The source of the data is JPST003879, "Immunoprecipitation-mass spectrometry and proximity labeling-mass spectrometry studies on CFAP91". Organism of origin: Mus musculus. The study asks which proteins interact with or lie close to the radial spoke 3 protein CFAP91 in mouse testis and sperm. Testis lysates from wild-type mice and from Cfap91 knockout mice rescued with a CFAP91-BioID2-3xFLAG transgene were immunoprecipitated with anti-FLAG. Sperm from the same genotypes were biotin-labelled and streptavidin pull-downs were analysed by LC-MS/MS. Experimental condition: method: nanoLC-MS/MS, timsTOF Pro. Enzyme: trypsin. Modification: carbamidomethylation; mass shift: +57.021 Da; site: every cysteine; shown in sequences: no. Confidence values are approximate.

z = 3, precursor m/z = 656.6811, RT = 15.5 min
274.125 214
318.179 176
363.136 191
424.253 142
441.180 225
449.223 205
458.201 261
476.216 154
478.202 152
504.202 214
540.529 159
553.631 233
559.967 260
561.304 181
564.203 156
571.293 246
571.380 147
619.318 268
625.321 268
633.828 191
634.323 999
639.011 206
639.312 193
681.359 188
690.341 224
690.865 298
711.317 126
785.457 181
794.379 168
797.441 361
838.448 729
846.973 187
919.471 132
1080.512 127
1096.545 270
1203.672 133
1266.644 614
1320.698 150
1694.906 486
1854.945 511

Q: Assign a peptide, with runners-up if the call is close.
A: ICTTLIGLEEHLNALDR, 0.99

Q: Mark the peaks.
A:
838.45	y7
1096.55	y9
1266.64	y11
633.83	y11++
797.44	y14++
1694.91	y15
1854.95	y16
274.13	b2
476.22	b4
634.32	b11++
690.87	b12++
681.36	y12-H2O++
919.47	y16-NH3++
458.20	b4-H2O
571.29	b5-H2O
625.32	b11-H2O++
363.14	int. CTT